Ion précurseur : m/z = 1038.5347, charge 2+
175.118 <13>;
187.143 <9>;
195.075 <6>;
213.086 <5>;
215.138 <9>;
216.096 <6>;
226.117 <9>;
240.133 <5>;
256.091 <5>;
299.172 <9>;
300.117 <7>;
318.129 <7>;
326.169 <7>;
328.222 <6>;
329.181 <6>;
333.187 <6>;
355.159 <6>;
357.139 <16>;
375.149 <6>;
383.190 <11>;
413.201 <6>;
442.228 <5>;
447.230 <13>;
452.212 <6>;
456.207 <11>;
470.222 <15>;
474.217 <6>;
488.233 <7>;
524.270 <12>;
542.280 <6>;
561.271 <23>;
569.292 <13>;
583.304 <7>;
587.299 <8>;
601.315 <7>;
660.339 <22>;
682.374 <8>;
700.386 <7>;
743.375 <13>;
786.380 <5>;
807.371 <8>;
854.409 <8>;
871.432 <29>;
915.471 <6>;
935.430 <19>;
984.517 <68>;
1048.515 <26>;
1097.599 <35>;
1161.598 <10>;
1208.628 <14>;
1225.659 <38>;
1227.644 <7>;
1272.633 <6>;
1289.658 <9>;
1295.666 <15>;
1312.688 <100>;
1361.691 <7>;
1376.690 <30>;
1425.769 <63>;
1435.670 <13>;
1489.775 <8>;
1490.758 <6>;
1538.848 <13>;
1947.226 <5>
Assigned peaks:
  175.12 y1
  333.19 y3
  447.23 y4
  561.27 y5
  660.34 y6
  807.37 y7
  935.43 y8
  1048.52 y9
  1161.60 y10
  1289.66 y11
  1376.69 y12
  1489.78 y13
  474.22 b5
  587.30 b6
  700.39 b7
  915.47 b9
  743.38 y7-CH4SO
  871.43 y8-CH4SO
  984.52 y9-CH4SO
  1097.60 y10-CH4SO
  1225.66 y11-CH4SO
  1272.63 y11-NH3
  1312.69 y12-CH4SO
  1425.77 y13-CH4SO
  1538.85 y14-CH4SO
  226.12 b3-H2O
  355.16 b4-H2O
  456.21 b5-H2O
  569.29 b6-H2O
  682.37 b7-H2O
  300.12 internal-SET-H2O
  318.13 internal-SET
  328.22 internal-TLL
  329.18 internal-LSQ
  375.15 internal-GSET
Shortlist:
  VGSETLLSQIIQM(+15.99)VNNASR 0.99
Mods: oxidation on M13 | Chemical formula: C86H150N26O31S | Intensity explained: 73% | Cleavages seen: 13 of 18 | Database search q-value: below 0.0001 | Observed mass: 2075.055 Da | Order taken from the database: V1-T5, A17-S18

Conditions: Sampled organism(s): Flavobacterium johnsoniae UW101. Proteins were cut into peptides with trypsin. MS used: Orbitrap Fusion Lumos.